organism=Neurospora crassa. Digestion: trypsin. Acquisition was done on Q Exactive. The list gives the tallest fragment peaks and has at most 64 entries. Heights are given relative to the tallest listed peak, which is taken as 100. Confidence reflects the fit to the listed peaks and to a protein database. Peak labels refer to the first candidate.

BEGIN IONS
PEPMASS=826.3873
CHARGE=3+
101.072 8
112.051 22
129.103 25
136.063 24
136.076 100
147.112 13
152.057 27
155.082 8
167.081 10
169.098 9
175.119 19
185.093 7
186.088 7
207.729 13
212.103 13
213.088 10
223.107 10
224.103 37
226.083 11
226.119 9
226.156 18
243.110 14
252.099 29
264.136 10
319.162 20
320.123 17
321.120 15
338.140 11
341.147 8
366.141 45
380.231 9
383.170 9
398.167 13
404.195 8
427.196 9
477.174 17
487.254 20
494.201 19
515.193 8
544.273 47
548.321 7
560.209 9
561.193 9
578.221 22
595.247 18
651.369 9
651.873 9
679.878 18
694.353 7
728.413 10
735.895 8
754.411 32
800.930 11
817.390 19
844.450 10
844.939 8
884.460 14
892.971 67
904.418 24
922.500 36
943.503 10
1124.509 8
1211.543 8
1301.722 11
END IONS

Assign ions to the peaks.
imm(Q) (101.072), y1-H2O (129.103), y1 (147.112), int GPG (212.103), int GPA (226.119), b3-H3PO4 (252.099), y3 (319.162), int PAGD (341.147), b4-H3PO4 (366.141), int PGPK (380.231), int PSNQ (427.196), y5 (487.254), b5-H3PO4 (494.201), y6 (544.273), int PGPKPA (548.321), b6-H3PO4 (595.247), y14++ (651.369), y14++ isotope (651.873), y15++ (679.878), y8 (754.411), y17++ (800.930), y18++ (844.450), y19-NH3++ (884.460), y19++ (892.971), y10 (922.500), y20++ (943.503), y14 (1301.722)

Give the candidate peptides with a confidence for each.
* (pyro)-QS(ph)ANQTPSNQGPGPKPAPIGPAGDK: 99%